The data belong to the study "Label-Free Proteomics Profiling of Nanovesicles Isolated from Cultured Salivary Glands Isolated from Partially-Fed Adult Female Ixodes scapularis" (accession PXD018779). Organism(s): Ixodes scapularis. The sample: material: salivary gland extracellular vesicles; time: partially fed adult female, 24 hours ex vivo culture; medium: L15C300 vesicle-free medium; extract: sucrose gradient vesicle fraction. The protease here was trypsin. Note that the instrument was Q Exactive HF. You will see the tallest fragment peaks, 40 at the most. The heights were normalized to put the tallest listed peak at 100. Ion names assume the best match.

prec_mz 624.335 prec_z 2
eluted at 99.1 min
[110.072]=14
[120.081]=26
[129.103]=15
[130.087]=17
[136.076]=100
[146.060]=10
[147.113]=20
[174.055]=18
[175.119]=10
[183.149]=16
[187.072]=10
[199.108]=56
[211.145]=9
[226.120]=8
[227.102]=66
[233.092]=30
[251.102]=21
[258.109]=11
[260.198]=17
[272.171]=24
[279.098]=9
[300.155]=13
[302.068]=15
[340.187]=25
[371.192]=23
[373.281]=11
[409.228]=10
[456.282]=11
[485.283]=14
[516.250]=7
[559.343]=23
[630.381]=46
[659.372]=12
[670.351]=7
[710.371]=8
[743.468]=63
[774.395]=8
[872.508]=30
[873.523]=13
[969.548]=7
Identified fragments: 129.103 = y1-H2O, 130.087 = y1-NH3, 136.076 = immonium Y, 147.113 = y1, 187.072 = internal-GE, 199.108 = internal-PE-CO, 227.102 = internal-PE, 251.102 = a2, 258.109 = internal-AGE, 260.198 = y2, 279.098 = b2, 300.155 = internal-GEL, 340.187 = internal-PEL, 371.192 = internal-ELAG, 373.281 = y3, 485.283 = y9 2+, 559.343 = y5, 630.381 = y6, 743.468 = y7, 872.508 = y8
Peptide candidates:
#1 YDPELAGELLK	90%
Formula: C57H90N12O19
Intensity explained: 69%
Bond coverage: 8 of 10
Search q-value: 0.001
From protein: Transgelin (8036235, B7Q5L2)
Location: 23-33
Protein's organism: Ixodes scapularis
Order taken from the database: Y1-D2, G7-E8